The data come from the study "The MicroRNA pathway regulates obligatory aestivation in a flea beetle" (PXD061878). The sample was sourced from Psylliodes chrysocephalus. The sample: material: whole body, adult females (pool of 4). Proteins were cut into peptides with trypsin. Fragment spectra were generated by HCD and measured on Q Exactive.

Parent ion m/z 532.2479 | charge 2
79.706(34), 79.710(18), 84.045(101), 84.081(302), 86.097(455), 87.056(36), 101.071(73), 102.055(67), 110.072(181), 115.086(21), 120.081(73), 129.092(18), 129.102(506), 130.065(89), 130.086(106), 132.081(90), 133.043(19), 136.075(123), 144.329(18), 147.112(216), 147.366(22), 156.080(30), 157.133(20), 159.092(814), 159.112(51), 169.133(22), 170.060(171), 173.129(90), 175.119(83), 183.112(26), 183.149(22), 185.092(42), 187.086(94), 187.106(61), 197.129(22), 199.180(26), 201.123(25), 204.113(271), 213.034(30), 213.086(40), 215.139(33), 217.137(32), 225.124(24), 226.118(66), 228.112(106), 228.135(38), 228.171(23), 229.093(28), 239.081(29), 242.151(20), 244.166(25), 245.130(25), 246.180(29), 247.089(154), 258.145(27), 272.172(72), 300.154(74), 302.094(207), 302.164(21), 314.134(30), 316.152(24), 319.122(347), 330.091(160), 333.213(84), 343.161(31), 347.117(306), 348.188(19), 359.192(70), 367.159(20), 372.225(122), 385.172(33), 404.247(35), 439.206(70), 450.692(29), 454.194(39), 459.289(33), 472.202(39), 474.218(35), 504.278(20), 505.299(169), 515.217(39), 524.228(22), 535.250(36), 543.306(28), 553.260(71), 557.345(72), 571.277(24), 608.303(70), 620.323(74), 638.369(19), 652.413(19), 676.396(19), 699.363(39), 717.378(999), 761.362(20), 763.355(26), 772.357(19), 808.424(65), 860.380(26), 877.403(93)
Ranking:
- WC[+57.0215]PDTASVK [99%]
Modifications: carbamidomethylation on C2
Chemical formula: C46H70N12O15S
Theoretical neutral mass: 1062.4804 Da
Error: +0.8 ppm
Intensity explained: 49%
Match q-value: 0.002
Cleavage: one end was not made by the enzyme
Peak assignments:
ion	m/z
imm K-NH3	84.08
y1-H2O	129.10
y1-NH3	130.09
imm C(cam)	133.04
y1	147.11
imm W	159.09
y2-H2O	228.17
y2	246.18
int(ASV)	258.15
int(PDT)	314.13
a2	319.12
y3	333.21
b2	347.12
y7++	359.19
int(PDTA)	385.17
y4	404.25
y8++	439.21
int(PDTAS)	472.20
y5	505.30
y6	620.32
y7-H2O	699.36
y7	717.38
y8-NH3	860.38
y8	877.40